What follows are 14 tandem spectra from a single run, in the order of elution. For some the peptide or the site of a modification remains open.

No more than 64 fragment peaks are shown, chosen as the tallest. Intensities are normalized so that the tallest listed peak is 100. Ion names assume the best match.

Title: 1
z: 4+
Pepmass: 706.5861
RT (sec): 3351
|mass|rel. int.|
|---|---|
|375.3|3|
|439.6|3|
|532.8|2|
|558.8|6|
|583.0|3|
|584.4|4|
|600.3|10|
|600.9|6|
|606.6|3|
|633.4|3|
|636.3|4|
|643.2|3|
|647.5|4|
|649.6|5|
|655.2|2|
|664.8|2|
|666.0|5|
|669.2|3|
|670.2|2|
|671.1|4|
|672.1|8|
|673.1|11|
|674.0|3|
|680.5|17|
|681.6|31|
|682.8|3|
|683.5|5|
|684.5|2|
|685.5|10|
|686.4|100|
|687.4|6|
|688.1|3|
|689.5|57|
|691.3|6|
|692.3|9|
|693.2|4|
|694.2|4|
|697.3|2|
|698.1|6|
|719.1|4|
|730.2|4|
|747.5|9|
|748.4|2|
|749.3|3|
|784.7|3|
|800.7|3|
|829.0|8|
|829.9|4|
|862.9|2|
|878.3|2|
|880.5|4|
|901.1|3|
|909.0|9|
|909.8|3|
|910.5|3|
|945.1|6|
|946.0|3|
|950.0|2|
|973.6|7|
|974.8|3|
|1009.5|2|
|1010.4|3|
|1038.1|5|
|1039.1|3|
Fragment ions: {"747.5": "y12++", "692.3": "y16+++", "636.3": "b7+", "749.3": "b8+", "600.3": "y14-H2O+++", "686.4": "y16-H2O+++", "909.0": "y14++ or y23+++"}
Sequence: VHSPSGALEEC[+57.0215]YVTEIDQDK[+57.0215]YAVR [0.15]; alternatively VHSPSGALEEC[+57.0215]YVTEIDQD[+57.0215]KYAVR [0.10]; alternatively VHSPSGALEEC[+57.0215]YVTEID[+57.0215]QDKYAVR [0.10]
These differ only in where the modification sits.

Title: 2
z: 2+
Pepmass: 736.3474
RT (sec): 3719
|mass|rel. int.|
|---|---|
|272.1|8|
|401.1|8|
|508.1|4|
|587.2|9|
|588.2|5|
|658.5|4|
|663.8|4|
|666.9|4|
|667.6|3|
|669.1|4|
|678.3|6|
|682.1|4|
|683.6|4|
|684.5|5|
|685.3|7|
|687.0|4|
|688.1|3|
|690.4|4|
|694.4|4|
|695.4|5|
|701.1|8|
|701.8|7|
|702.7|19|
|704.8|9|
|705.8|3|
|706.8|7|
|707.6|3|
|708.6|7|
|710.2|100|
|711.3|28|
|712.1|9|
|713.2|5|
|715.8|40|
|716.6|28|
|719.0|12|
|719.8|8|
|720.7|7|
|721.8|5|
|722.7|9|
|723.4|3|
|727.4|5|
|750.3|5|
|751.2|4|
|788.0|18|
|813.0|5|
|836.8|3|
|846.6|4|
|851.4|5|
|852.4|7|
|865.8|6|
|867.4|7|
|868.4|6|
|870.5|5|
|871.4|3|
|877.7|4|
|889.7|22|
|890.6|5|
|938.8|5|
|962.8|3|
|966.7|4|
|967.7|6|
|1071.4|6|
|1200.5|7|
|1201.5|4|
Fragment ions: {"272.1": "y2+", "401.1": "y3+", "587.2": "y4+", "750.3": "y5+", "851.4": "y6+", "508.1": "b4+", "1071.4": "b8+", "1200.5": "b9+", "867.4": "b7-H2O+", "588.2": "y4+ isotope", "1201.5": "b9+ isotope"}
Sequence: [+57.0215]-ASEYLTYWEPR [0.30]

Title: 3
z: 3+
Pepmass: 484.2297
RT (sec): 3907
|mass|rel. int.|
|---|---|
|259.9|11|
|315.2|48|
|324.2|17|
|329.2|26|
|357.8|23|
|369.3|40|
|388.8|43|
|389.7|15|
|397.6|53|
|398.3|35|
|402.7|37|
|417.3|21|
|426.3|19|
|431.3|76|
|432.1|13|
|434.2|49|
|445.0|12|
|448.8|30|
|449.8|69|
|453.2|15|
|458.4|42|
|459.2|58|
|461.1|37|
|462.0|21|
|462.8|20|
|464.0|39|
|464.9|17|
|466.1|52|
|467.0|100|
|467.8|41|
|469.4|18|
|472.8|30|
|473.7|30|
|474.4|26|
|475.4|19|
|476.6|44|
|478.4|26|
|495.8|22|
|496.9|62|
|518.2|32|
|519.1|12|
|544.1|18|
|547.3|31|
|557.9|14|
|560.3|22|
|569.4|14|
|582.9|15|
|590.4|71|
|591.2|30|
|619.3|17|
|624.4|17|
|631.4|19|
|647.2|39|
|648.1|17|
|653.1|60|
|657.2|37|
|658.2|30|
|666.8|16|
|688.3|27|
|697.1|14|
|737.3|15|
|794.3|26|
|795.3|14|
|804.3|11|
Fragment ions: none made
Sequence: unidentified

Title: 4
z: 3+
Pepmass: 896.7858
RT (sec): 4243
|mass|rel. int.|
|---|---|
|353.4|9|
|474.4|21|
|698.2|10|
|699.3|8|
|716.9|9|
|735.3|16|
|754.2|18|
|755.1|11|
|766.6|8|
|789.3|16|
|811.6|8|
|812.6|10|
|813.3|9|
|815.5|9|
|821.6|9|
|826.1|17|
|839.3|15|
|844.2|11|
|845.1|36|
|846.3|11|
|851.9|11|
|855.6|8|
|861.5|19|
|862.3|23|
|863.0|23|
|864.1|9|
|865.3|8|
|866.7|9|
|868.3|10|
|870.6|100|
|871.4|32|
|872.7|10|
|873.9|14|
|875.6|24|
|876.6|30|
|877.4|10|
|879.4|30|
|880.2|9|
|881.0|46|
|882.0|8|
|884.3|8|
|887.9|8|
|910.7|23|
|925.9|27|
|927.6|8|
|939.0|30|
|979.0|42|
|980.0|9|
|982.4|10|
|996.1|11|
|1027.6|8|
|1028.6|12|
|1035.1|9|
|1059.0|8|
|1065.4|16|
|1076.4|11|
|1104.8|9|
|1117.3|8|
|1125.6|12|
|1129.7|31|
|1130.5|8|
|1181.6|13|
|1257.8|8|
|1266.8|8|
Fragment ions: {"353.4": "y6++", "474.4": "y8++", "716.9": "y12++", "881.0": "y15++", "996.1": "y17++", "1117.3": "y19++", "1181.6": "y20++", "698.2": "b5+", "927.6": "b7+", "1257.8": "b21++"}
Sequence: [+57.0215]-IRELETQISELQEDLESERASR [0.35]

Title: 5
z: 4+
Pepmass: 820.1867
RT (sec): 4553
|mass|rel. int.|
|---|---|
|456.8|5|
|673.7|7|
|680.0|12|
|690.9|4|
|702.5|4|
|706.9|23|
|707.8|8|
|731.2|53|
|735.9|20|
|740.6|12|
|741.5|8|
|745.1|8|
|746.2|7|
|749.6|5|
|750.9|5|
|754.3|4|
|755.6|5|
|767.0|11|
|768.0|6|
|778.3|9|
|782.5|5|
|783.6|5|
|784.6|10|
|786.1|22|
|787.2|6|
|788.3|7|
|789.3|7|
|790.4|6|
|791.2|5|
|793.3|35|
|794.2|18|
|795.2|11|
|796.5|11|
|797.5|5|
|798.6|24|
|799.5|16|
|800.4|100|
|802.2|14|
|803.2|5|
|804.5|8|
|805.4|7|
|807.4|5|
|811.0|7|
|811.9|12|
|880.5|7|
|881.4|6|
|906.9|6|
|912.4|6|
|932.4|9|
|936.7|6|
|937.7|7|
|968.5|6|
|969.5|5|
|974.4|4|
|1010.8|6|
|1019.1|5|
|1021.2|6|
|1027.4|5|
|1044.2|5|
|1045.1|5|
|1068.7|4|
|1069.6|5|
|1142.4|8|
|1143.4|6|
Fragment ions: none made
Sequence: no reliable match

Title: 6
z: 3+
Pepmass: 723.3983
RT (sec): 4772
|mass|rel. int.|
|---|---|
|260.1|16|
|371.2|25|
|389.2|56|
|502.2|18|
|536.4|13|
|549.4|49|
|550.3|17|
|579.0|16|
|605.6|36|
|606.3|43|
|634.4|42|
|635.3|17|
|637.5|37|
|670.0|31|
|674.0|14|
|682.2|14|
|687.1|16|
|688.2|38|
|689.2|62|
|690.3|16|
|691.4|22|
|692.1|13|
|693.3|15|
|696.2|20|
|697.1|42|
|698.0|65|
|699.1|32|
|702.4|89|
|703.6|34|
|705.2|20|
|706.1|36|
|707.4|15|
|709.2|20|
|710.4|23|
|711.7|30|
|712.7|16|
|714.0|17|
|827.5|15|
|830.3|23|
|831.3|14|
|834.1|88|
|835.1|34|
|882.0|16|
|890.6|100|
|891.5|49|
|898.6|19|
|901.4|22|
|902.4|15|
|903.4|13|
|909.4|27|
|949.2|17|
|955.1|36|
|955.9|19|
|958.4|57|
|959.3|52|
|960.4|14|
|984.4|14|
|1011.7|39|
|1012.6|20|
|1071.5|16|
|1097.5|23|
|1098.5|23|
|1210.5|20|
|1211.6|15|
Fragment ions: {"260.1": "y2+", "389.2": "y3+", "502.2": "y4+", "830.3": "y7+", "901.4": "y8+", "958.4": "y9+", "1071.5": "y10+", "536.4": "y10++", "698.0": "y13++", "827.5": "y16++", "949.2": "y19++", "984.4": "b10+", "1097.5": "b11+", "549.4": "b11++", "1210.5": "b12+", "606.3": "b12++", "634.4": "b13++", "670.0": "b14++", "834.1": "b17++", "890.6": "b18++", "955.1": "b19++", "1011.7": "b20++", "371.2": "y3-H2O+", "831.3": "y7+ isotope", "902.4": "y8+ isotope", "1211.6": "b12+ isotope"}
Sequence: [+57.0215]-LTATAGDSPLLIGADNVLELK [0.30]; alternatively LTATAGD[+57.0215]SPLLIGADNVLELK [0.20]
These differ only in where the modification sits.

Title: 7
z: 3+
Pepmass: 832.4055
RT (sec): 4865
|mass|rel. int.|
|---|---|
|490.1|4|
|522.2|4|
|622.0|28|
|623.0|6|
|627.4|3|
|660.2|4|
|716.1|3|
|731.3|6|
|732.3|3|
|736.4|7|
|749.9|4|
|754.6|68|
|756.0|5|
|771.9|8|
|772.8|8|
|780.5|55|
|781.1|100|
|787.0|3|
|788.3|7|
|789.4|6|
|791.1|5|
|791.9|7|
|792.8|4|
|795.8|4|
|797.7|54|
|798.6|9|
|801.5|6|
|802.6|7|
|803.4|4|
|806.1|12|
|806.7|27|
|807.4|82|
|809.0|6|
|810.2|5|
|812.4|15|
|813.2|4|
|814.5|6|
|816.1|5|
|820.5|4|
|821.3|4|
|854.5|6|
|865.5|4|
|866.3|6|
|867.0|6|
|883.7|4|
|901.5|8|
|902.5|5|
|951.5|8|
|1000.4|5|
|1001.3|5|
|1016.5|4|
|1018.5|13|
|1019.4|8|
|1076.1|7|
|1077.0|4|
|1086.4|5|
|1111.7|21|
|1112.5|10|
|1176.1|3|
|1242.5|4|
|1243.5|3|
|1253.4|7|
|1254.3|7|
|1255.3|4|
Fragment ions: {"788.3": "y7+", "901.5": "y8+", "1016.5": "y9+", "1242.5": "y11+", "622.0": "y11++", "1253.4": "b10+", "797.7": "b13++", "902.5": "y8+ isotope", "1243.5": "y11+ isotope", "1254.3": "b10+ isotope"}
Sequence: [+57.0215]-GKEEEFDFDVPEDLGPLQFVK [0.35]

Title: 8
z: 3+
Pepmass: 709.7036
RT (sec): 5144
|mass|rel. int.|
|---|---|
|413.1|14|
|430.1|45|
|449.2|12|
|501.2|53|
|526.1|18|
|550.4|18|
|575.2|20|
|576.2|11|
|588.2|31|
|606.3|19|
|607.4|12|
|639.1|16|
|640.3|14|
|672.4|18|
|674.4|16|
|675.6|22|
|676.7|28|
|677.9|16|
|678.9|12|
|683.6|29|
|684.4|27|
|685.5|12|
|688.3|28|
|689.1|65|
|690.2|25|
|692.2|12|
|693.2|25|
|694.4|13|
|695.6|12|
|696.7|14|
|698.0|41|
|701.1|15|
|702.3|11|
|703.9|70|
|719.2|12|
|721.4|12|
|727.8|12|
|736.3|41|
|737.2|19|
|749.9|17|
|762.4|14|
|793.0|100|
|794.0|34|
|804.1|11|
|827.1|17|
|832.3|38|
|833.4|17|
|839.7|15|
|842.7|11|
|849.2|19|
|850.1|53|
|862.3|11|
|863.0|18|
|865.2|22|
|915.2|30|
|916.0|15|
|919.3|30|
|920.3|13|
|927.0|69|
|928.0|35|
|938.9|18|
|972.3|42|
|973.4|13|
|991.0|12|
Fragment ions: {"550.4": "y9++", "736.3": "y12++", "793.0": "y13++", "915.2": "y15++", "430.1": "b4+", "672.4": "y11++ or b12++", "991.0": "b17++ or y17-H2O++", "703.9": "p-H2O+++"}
Sequence: QGLMLLQMLSDLH[+57.0215]VQESK [0.15]; alternatively QGLMLLQM[+57.0215]LSDLHVQESK [0.15]
These differ only in where the modification sits.

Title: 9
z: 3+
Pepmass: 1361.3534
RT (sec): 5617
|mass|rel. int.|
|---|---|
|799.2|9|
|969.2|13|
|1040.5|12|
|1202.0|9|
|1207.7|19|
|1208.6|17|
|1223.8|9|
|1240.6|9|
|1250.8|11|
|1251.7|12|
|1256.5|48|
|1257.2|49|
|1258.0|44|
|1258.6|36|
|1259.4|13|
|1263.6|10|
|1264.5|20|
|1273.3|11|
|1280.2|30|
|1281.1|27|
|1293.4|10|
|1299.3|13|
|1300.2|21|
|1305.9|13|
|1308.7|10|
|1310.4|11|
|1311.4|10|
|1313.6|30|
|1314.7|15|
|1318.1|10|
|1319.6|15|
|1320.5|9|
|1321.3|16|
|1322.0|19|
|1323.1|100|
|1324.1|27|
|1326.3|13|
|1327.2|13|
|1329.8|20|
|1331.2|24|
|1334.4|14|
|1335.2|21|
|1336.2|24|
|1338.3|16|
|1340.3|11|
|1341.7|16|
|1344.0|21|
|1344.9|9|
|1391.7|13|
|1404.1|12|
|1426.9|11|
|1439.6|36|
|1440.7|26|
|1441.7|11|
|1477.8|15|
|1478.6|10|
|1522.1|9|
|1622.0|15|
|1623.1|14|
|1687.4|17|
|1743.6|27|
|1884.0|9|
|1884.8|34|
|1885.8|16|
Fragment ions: {"1040.5": "y10+", "1240.6": "y12+", "1335.2": "y25++", "1391.7": "y26++", "1477.8": "y28++", "1743.6": "y32++", "1884.8": "y35++", "1323.1": "y37+++", "1322.0": "b24++", "1522.1": "b28++", "1223.8": "y12-NH3+", "1207.7": "b22++ or y22++", "1264.5": "y23++ or b23++"}
Sequence: DKAPGQLEC[+57.0215]ETAIAALNSC[+57.0215]LRDLDQ[+0.9840]ASLAAVSQQLAPR [0.35]; alternatively DKAPGQLEC[+57.0215]ETAIAALNSC[+57.0215]LRDLDQASLAAVSQQLAPR via the M+1 peak [0.25]; alternatively DKAPGQLEC[+57.0215]ETAIAALN[+0.9840]SC[+57.0215]LRDLDQASLAAVSQQLAPR [0.20]

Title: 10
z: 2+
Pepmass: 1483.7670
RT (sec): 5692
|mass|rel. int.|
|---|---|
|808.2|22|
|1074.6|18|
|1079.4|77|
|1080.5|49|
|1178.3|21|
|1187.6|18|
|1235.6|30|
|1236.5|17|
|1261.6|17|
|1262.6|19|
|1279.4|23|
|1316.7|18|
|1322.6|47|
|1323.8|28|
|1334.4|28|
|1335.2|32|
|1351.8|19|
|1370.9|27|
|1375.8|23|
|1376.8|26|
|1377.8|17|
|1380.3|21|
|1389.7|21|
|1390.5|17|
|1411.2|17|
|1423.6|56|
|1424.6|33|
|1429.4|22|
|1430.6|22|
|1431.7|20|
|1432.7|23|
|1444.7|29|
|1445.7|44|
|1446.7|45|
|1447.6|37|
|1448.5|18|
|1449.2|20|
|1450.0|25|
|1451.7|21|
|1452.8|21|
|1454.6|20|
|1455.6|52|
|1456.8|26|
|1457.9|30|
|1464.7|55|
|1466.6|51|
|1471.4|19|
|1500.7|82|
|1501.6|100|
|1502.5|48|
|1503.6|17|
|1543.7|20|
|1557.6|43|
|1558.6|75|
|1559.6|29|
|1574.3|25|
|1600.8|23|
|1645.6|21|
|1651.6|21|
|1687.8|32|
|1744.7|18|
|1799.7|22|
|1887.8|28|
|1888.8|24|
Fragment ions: {"808.2": "y8+", "1079.4": "y11+", "1235.6": "y13+", "1322.6": "y14+", "1423.6": "y15+", "1651.6": "y17+", "1430.6": "b14+", "1543.7": "b15+", "1887.8": "b19+", "1080.5": "y11+ isotope", "1236.5": "y13+ isotope", "1323.8": "y14+ isotope", "1424.6": "y15+ isotope", "1431.7": "b14+ isotope", "1888.8": "b19+ isotope"}
Sequence: [+57.0215]-LGAPISSGLSDLFDLTSGVGTLSGSYVAPK [0.35]

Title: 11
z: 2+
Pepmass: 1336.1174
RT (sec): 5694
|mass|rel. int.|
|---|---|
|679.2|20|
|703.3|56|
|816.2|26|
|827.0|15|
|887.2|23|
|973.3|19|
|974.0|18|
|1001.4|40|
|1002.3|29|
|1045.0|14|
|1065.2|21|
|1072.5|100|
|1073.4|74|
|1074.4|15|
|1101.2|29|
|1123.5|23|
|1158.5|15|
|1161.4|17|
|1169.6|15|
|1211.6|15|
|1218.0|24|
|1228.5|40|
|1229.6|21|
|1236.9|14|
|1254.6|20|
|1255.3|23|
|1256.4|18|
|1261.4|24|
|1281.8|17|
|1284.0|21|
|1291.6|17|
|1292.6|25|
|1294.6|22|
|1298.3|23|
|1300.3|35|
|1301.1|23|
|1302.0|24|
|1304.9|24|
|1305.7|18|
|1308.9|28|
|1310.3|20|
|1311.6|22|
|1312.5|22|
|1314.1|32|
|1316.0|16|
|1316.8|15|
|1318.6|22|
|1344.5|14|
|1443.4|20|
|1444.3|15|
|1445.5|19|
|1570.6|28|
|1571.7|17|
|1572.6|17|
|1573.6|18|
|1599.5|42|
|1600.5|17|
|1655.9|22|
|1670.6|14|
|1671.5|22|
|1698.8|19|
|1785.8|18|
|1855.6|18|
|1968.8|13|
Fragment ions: {"703.3": "y6+", "816.2": "y7+", "887.2": "y8+", "1001.4": "y9+", "1072.5": "y10+", "1228.5": "y12+", "1570.6": "y15+", "1698.8": "y16+", "1169.6": "y21++", "679.2": "b5+", "973.3": "b7+", "1101.2": "b8+", "1443.4": "b11+", "1599.5": "b13+", "1670.6": "b14+", "1855.6": "b16+", "1968.8": "b17+", "1311.6": "b10-NH3+", "1002.3": "y9+ isotope", "1073.4": "y10+ isotope", "1229.6": "y12+ isotope", "1312.5": "b10-NH3+ isotope", "1444.3": "b11+ isotope", "1571.7": "y15+ isotope", "1600.5": "b13+ isotope"}
Sequence: [+57.0215]-IYDDDFFQNLDGVANALDNIDAR [0.40]

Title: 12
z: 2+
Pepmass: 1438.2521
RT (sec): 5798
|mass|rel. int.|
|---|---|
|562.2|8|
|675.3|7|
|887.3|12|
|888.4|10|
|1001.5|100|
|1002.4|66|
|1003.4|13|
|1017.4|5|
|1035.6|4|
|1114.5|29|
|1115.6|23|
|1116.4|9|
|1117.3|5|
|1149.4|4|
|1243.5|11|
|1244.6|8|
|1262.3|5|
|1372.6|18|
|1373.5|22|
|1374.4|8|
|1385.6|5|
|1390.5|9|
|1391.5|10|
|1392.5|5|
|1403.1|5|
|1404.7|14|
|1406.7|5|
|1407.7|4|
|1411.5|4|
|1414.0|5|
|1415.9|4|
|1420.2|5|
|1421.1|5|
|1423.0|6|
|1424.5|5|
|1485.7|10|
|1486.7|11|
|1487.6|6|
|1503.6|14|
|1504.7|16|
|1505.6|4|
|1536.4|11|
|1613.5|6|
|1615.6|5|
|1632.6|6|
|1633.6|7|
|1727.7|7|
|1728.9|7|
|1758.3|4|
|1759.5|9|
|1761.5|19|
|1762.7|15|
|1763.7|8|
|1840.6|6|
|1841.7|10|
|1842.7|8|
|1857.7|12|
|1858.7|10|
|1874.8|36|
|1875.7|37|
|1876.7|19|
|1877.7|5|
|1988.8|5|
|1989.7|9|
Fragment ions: {"562.2": "y5+", "675.3": "y6+", "1001.5": "y9+", "1114.5": "y10+", "1243.5": "y11+", "1485.7": "y13+", "1727.7": "y15+", "1841.7": "y16+", "1988.8": "y17+", "887.3": "b7+", "1390.5": "b11+", "1503.6": "b12+", "1632.6": "b13+", "1874.8": "b15+", "1017.4": "b8-NH3+", "1373.5": "b11-NH3+", "1486.7": "b12-NH3+", "1615.6": "b13-NH3+", "1857.7": "b15-NH3+", "1372.6": "y12+ or b11-H2O+", "1002.4": "y9+ isotope", "1115.6": "y10+ isotope", "1244.6": "y11+ isotope", "1374.4": "b11-NH3+ isotope", "1487.6": "b12-NH3+ isotope", "1504.7": "b12+ isotope", "1633.6": "b13+ isotope", "1728.9": "y15+ isotope", "1842.7": "y16+ isotope", "1858.7": "b15-NH3+ isotope", "1875.7": "b15+ isotope"}
Sequence: [+57.0215]-NLEVLNFFNNQIEELPTQISSLQK [0.35]

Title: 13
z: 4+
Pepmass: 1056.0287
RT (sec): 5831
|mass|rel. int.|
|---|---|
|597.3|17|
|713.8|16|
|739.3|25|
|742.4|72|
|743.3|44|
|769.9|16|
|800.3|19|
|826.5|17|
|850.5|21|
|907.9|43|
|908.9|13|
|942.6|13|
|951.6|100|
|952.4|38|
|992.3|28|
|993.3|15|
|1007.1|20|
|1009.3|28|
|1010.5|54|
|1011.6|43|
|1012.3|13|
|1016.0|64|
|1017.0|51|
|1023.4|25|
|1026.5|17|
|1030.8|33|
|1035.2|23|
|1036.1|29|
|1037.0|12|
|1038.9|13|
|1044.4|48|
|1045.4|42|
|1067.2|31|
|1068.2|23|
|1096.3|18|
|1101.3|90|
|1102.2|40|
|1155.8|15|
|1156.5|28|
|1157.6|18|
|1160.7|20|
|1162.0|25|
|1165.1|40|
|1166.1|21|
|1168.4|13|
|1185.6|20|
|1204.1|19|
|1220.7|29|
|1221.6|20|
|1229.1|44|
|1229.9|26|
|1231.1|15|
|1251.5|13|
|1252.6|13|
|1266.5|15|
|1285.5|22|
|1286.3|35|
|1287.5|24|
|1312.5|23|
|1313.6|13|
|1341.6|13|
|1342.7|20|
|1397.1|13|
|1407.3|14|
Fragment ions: {"742.4": "y12++", "850.5": "y14++", "907.9": "y15++", "1016.0": "y17++", "1101.3": "y19++", "1165.1": "y20++", "1229.1": "y21++", "597.3": "b5+", "739.3": "b7+", "1096.3": "b22++", "1160.7": "b23++", "1204.1": "b24++", "1312.5": "b26++"}
Sequence: QNLLQAAGNVGQASGELLQQIGESDTDPH[+57.0215]FQDVLMQLAK [0.20]; alternatively QNLLQAAGNVGQASGELLQQIGESDTDPHFQDVLM[+57.0215]QLAK [0.10]
These differ only in where the modification sits.

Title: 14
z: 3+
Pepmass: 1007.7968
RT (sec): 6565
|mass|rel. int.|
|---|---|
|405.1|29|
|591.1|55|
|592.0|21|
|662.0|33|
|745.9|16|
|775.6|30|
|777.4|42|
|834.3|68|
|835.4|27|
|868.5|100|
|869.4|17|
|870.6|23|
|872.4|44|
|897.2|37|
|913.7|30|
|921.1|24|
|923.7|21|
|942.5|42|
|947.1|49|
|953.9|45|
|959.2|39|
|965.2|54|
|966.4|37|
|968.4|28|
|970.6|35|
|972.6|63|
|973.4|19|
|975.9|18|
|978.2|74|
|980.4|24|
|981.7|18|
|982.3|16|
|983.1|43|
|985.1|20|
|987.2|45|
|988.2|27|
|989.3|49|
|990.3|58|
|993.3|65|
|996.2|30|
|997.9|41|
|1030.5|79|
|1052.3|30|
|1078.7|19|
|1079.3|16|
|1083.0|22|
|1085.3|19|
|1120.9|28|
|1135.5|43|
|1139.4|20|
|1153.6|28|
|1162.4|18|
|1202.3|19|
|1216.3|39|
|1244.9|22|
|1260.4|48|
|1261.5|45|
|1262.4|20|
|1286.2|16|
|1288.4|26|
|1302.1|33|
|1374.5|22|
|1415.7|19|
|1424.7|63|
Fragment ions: {"405.1": "y3+", "591.1": "y5+", "662.0": "y6+", "777.4": "y7+", "834.3": "y8+", "1052.3": "y10+", "1139.4": "y11+", "1286.2": "y12+", "872.4": "y16++", "972.6": "y18++", "868.5": "b15++", "1216.3": "b22++", "1244.9": "b23++", "1374.5": "b25++", "1162.4": "b10-NH3+", "745.9": "b13-H2O++", "965.2": "y9+ or b8+", "1085.3": "y20++ or b19-H2O++", "592.0": "y5+ isotope", "835.4": "y8+ isotope"}
Sequence: [+57.0215]-YDQATDTILTVTENIFSSMGDAGEMVR [0.25]

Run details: Protease used: trypsin. Method used for fragmentation: CID. Fragment tolerance: 0.5 m/z.